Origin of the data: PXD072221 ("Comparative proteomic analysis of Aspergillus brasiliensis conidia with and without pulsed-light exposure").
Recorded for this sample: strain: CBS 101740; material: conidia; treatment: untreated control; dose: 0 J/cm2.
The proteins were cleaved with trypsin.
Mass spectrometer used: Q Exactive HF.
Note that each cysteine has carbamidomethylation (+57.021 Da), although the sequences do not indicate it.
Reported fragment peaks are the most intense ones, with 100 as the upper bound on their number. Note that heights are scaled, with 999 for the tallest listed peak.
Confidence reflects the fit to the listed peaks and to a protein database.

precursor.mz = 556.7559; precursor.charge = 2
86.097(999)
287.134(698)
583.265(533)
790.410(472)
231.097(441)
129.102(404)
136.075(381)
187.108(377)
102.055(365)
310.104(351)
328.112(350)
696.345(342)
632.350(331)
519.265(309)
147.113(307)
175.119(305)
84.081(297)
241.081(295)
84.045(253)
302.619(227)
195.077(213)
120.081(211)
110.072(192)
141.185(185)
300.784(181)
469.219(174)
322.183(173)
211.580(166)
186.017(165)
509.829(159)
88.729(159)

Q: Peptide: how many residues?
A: 9 residues.

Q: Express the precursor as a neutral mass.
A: Result 1111.497 Da; calc: (m/z − 1.00728) × 2.

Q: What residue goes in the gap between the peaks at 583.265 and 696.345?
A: The spacing of 113.080 matches leucine or isoleucine (L/I), whose residue mass is 113.084.

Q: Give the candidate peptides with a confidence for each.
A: EESALNM[+15.9949]FR
Assignment confidence: very strong

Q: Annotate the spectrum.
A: L/I immonium 86.097 | y4 583.265 | y7-CH4SO 790.410 | a2 231.097 | a1 102.055 | b3-H2O 328.112 | y5 696.345 | y5-CH4SO 632.350 | y4-CH4SO 519.265 | y1 175.119 | b2-H2O 241.081 | E-H2O immonium 84.045 | F immonium 120.081 | y3 469.219 | y2 322.183